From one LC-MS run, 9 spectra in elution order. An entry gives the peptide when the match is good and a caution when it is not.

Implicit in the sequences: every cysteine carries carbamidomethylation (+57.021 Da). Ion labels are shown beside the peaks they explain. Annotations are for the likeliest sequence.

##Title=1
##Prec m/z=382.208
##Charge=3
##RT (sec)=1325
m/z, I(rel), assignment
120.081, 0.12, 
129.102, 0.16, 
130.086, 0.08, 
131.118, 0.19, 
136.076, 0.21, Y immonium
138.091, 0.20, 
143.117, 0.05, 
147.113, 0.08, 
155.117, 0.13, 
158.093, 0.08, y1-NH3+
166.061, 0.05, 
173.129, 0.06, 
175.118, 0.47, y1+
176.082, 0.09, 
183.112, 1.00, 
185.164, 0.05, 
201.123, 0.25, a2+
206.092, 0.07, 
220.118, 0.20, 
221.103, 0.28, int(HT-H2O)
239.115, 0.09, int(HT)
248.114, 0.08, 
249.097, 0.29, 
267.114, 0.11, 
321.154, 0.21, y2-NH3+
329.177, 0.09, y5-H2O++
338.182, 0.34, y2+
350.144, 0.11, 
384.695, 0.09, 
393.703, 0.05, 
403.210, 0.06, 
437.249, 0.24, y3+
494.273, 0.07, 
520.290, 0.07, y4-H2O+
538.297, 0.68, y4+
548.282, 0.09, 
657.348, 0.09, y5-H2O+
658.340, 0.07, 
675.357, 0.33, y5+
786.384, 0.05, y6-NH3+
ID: EVLQHTVYR [99%]
Mods: none | Elemental formula: C51H81N15O15 | Intensity explained: 49% | Protein's organism: Proteus mirabilis

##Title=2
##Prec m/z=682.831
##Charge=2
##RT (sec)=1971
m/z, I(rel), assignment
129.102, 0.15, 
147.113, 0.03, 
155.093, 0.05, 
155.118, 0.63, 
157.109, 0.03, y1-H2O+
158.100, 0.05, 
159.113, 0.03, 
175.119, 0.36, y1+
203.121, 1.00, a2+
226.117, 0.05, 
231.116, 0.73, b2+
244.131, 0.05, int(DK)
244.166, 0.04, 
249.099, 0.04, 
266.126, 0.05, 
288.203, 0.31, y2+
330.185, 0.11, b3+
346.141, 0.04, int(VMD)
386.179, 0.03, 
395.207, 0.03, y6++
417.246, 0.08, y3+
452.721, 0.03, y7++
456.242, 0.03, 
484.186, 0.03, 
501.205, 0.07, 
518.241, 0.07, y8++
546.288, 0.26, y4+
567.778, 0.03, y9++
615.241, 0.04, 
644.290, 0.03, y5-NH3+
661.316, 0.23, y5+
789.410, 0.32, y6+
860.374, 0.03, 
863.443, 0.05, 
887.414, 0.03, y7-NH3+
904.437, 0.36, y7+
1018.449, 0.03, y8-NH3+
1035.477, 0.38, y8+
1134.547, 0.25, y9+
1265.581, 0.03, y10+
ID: VMVMDKDEEIR [99%]
Mods: none | Elemental formula: C56H97N15O20S2 | Intensity explained: 77% | Protein's organism: Proteus mirabilis

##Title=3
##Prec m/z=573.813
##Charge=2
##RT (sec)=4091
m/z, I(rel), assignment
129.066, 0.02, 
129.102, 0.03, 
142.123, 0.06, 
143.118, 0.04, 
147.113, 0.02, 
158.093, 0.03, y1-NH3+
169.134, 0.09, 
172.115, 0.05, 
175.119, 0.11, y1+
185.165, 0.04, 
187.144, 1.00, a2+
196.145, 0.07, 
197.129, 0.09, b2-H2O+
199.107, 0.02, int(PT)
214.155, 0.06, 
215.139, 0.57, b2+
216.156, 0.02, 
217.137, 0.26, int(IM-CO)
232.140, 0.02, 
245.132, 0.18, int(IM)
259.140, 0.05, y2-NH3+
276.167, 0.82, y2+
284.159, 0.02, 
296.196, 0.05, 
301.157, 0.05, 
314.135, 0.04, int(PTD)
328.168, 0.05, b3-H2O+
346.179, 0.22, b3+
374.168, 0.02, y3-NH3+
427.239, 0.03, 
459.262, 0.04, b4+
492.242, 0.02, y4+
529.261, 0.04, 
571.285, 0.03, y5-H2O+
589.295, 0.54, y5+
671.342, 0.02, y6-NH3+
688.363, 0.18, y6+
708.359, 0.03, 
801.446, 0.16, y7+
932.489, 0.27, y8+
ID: TIMLVPTDTR [99%]
Mods: none | Elemental formula: C49H87N13O16S | Intensity explained: 86% | Protein's organism: Proteus mirabilis

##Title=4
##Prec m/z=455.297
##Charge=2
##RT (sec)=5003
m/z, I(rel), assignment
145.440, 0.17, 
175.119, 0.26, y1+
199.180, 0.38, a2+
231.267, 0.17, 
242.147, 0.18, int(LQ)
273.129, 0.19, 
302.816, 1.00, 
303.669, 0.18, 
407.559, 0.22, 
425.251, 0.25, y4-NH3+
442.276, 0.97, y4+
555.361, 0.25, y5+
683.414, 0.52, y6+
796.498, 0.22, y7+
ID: ILQIPGIR [99%]
Mods: none | Elemental formula: C42H76N12O10 | Intensity explained: 61% | Protein's organism: Proteus mirabilis

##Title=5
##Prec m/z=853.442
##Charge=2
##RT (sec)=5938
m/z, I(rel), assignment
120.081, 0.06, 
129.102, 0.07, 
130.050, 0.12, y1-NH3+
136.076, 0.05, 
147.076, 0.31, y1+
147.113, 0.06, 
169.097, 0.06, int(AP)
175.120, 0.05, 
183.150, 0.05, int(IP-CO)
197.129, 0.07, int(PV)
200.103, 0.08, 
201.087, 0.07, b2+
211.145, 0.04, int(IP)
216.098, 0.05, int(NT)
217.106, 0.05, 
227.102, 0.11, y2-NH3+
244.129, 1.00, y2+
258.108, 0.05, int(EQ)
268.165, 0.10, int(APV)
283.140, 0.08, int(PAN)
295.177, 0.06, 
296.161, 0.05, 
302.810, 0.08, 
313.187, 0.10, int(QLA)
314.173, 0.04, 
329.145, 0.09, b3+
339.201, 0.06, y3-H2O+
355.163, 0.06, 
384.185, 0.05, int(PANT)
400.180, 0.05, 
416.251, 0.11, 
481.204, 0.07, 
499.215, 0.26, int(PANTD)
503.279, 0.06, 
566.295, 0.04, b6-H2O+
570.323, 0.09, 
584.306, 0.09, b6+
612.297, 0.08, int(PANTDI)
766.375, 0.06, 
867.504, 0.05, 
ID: AEQLAAPVAPANTDIPQ [90%]
Mods: none | Elemental formula: C74H120N20O26 | Intensity explained: 71% | Protein's organism: Proteus mirabilis

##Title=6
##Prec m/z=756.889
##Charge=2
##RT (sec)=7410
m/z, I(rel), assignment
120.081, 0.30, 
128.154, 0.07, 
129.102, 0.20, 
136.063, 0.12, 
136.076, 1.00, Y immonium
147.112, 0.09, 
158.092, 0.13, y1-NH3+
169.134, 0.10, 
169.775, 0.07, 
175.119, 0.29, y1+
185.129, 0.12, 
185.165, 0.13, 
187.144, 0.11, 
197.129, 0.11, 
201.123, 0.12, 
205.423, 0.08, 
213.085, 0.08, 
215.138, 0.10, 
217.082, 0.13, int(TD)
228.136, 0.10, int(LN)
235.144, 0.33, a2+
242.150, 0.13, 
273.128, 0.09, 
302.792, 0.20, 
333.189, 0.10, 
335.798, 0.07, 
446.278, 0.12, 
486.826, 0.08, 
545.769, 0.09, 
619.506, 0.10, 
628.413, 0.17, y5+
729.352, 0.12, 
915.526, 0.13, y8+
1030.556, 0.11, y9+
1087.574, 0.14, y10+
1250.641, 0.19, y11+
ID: VYYGDATDLNLLR [99%]
Mods: none | Elemental formula: C68H105N17O22 | Intensity explained: 48% | Protein's organism: Proteus mirabilis

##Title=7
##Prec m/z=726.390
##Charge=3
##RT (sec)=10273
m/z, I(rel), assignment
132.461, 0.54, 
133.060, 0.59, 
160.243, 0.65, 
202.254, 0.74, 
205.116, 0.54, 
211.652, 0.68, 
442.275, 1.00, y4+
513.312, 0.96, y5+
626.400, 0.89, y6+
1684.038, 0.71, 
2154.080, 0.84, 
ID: DQPDNLSADVVVANILAGPLR [60%] or anything else [40%]

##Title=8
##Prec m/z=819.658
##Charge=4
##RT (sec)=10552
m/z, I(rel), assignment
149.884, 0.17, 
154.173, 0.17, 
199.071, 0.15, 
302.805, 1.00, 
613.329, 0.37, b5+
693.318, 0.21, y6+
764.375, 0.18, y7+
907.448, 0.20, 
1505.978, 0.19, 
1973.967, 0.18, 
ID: RVEIDPSLLEDDKEM[Oxidation]LEDLIAAAFNDAAR [60%] or anything else [40%]

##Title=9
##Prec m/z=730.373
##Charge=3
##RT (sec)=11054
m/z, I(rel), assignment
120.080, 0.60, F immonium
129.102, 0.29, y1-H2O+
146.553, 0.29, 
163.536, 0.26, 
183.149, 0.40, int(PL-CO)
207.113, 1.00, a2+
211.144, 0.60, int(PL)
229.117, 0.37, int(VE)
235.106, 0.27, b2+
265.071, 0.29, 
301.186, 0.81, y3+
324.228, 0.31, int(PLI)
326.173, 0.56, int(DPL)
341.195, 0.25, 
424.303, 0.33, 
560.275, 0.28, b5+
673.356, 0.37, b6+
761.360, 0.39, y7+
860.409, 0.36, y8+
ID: SFDPLIVDTLVEVMEAEGPK [90%]
Mods: none | Elemental formula: C98H157N21O33S | Intensity explained: 82% | Protein's organism: Proteus mirabilis

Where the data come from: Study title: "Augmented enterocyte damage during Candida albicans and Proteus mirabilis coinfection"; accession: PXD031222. Species in the dataset: Candida albicans and Proteus mirabilis HI4320. Conditions of this sample: strain: HI4320; medium: KBM cell culture medium; treatment: none (unconditioned medium); time: 5 h. The protease here was trypsin. MS used: Q Exactive HF.